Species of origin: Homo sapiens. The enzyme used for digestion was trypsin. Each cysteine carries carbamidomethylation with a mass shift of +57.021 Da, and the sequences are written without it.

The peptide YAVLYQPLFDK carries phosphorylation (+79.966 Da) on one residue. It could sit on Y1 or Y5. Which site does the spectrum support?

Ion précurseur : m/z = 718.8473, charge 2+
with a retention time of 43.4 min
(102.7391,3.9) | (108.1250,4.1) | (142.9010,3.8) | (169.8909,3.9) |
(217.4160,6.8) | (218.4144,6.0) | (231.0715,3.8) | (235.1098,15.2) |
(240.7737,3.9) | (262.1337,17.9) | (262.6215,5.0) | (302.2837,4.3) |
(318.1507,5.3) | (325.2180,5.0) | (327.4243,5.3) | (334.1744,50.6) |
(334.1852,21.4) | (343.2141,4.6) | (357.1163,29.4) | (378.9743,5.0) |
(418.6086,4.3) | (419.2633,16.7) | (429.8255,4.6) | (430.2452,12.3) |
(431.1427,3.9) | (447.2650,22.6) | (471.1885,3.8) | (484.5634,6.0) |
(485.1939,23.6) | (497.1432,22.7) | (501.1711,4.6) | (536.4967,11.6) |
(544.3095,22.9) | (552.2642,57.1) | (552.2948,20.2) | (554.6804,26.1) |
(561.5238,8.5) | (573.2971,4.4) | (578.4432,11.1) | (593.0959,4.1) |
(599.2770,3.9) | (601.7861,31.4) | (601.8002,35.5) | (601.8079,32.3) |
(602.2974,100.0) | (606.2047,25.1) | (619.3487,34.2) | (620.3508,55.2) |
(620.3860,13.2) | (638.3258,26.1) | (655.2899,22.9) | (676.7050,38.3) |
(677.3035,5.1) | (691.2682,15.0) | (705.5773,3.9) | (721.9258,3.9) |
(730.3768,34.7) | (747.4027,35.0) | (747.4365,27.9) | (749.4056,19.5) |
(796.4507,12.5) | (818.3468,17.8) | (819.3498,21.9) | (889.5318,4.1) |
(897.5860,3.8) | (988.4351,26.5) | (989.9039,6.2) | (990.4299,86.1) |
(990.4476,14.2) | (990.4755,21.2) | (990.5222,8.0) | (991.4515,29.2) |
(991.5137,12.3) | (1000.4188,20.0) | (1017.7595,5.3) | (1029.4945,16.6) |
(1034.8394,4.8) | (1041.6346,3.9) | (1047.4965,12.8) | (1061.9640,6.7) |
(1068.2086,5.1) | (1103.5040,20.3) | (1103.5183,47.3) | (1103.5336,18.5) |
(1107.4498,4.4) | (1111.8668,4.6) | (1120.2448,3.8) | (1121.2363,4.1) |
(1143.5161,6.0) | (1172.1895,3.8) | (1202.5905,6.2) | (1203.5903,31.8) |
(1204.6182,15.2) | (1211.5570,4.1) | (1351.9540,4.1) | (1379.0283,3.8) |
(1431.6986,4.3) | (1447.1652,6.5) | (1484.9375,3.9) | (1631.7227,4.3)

Y5 is the site: YAVLY[+79.9663]QPLFDK. The modification must be on Y5, not on Y1, to fit b3 at 334.1744, y8(2+) at 552.2642 and y7 at 990.4299.

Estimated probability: 99%
Ions assigned: y5 619.3487; y6 747.4027; y7 990.4299; y8 1103.5183; y8(2+) 552.2642; y9 1202.5905; y9(2+) 601.8002; b2 235.1098; b3 334.1744; b4 447.2650; b6 818.3468; y6-17 730.3768; a4 419.2633